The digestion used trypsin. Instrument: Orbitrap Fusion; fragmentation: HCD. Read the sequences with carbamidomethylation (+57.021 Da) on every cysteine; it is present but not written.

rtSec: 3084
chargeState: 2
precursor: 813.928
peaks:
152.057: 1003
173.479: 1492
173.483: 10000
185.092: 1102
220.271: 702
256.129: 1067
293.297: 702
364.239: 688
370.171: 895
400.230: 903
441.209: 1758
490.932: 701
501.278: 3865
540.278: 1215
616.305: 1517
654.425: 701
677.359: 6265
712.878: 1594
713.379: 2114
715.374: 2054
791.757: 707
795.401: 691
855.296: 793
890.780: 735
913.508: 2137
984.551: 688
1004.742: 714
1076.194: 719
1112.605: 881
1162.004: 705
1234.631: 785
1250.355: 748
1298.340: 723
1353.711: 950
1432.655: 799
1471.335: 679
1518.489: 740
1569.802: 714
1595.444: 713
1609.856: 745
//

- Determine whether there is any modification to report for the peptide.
  Nope.

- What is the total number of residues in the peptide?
  17 amino acid residues.

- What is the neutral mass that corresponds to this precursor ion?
  1625.841 Da, calculated as (m/z − 1.00728) × 2.

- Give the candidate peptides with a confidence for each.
  #1 TTAPGSQAVVVDTPAGR (confident, 99%)

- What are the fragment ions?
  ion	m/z
y4	400.230
y5	501.278
y6	616.305
y7	715.374
y9	913.508
y10	984.551
y11	1112.605
y14	1353.711
y14 2+	677.359
y15 2+	712.878
b2-H2O	185.092
b3-H2O	256.129
b9-H2O	795.401
internal PGSQ	370.171
internal PGSQA	441.209
internal PGSQAV	540.278
y15 2+ isotope	713.379